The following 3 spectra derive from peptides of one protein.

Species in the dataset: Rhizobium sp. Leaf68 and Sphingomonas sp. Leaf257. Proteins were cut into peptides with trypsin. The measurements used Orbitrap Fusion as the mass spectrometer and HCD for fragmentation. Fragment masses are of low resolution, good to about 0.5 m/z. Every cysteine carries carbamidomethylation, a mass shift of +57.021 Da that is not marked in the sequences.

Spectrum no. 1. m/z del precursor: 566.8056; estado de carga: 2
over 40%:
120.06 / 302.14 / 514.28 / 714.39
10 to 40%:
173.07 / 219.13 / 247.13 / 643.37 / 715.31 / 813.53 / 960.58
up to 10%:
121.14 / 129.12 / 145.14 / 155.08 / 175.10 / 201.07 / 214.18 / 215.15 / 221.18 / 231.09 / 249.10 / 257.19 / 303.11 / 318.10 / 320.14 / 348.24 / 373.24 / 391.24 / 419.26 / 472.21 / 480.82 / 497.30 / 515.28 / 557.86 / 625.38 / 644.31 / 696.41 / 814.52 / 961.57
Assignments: 175.10 y1 +R; 514.28 y4 +PLE; 643.37 y5 +E; 714.39 y6 +A; 813.53 y7 +V; 960.58 y8 +F; 173.07 b2 +AT; 320.14 b3 +F; 419.26 b4 +V; 497.30 y4-NH3; 625.38 y5-H2O; 696.41 y6-H2O; 155.08 b2-H2O; 302.14 b3-H2O; 145.14 a2; 391.24 a4; 557.86 p-H2O++; 120.06 imm(F); 515.28 y4 iso1; 644.31 y5 iso1; 715.31 y6 iso1; 814.52 y7 iso1; 961.57 y8 iso1
Match: ATFVAEPLER [99%]

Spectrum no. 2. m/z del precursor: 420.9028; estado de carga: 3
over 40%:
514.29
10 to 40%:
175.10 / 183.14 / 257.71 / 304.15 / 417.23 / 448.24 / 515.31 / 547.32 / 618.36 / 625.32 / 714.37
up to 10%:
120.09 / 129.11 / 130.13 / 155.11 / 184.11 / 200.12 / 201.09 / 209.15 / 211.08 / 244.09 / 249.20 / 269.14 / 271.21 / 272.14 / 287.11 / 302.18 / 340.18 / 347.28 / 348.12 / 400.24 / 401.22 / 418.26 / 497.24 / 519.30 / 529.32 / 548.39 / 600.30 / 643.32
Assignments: 175.10 y1 +R; 304.15 y2 +E; 417.23 y3 +L; 209.15 y3++; 514.29 y4 +P; 257.71 y4++; 643.32 y5 +E; 714.37 y6 +A; 200.12 b2 +KA; 448.24 b4 +TF; 547.32 b5 +V; 618.36 b6 +A; 287.11 y2-NH3; 400.24 y3-NH3; 497.24 y4-NH3; 625.32 y5-H2O; 183.14 b2-NH3; 529.32 b5-H2O; 600.30 b6-H2O; 120.09 imm(F); 418.26 y3 iso1; 515.31 y4 iso1; 548.39 b5 iso1
Match: KATFVAEPLER [99%]

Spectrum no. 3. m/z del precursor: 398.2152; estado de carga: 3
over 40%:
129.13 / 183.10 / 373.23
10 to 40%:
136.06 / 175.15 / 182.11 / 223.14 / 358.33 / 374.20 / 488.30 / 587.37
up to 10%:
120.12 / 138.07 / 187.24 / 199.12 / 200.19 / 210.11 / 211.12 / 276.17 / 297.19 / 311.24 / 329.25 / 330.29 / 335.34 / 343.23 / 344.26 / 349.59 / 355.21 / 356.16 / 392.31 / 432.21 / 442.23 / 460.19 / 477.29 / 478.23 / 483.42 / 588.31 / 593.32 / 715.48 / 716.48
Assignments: 175.15 y1 +R; 276.17 y2 +T; 373.23 y3 +P; 187.24 y3++; 488.30 y4 +D; 587.37 y5 +V; 715.48 y6 +K; 358.33 y6++; 483.42 y8++ +SY; 355.21 y3-H2O; 210.11 b2-H2O; 297.19 b3-H2O; 460.19 b4-H2O; 200.19 a2; 136.06 imm(Y); 374.20 y3 iso1; 716.48 y6 iso1
Match: QVSYKVDPTR [99%]

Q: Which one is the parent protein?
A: DNA-directed RNA polymerase subunit alpha (rpoA, A0ABU5LQ60, Sphingomonas sanguinis).

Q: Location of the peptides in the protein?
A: KATFVAEPLER (27-37), ATFVAEPLER (28-37), QVSYKVDPTR (182-191).

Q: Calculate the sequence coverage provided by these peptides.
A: Covered: 21 of 354 residues = 6%.